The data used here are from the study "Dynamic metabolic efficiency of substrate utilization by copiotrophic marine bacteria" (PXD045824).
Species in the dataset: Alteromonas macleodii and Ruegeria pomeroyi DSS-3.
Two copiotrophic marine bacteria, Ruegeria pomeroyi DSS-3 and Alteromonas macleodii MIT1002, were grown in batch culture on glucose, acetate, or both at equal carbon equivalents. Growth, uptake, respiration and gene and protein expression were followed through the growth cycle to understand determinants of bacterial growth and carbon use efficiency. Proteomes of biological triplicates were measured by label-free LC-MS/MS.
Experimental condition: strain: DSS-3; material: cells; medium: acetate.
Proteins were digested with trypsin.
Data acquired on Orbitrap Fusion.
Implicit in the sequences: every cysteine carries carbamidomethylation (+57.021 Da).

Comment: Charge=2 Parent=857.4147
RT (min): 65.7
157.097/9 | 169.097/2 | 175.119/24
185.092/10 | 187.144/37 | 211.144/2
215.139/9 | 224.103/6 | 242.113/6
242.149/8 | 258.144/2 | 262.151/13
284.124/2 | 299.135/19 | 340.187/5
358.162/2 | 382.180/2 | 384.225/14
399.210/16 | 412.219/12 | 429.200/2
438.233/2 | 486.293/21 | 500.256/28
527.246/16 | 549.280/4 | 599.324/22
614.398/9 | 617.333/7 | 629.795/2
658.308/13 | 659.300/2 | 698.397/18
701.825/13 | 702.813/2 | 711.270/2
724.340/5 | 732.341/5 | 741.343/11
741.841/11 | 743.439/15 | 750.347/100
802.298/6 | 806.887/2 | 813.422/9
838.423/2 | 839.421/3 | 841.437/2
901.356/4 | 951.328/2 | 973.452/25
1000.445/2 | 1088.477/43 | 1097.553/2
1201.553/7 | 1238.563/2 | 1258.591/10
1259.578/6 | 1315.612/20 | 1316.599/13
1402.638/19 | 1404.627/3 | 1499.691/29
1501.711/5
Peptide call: TLPSGGIDCDVVTHSR
How sure: very strong
Precursor mass error: -0.2 ppm
Bonds covered: 15 of 15
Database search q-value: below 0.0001
Stretches of unproven order: none
Fragment annotation:
m/z 750.347: y14++
m/z 1088.477: y9
m/z 187.144: a2
m/z 1499.691: y14
m/z 500.256: y4
m/z 973.452: y8
m/z 175.119: y1
m/z 599.324: y5
m/z 1315.612: b13
m/z 299.135: int(PSGG)
m/z 1402.638: y13
m/z 698.397: y6
m/z 527.246: int(PSGGID)
m/z 399.210: y3
m/z 701.825: y13++
m/z 658.308: y12++
m/z 262.151: y2
m/z 412.219: int(PSGGI)
m/z 741.841: y14-NH3++
m/z 741.343: y14-H2O++
m/z 1258.591: y11
m/z 185.092: int(PS)
m/z 157.097: int(PS-CO)
m/z 215.139: b2
m/z 813.422: y7
m/z 1201.553: y10
m/z 242.113: int(PSG)
m/z 224.103: int(PSG-H2O)
m/z 806.887: y15++
m/z 629.795: y11++
m/z 438.233: b5-H2O
m/z 382.180: y3-NH3
m/z 211.144: int(LP)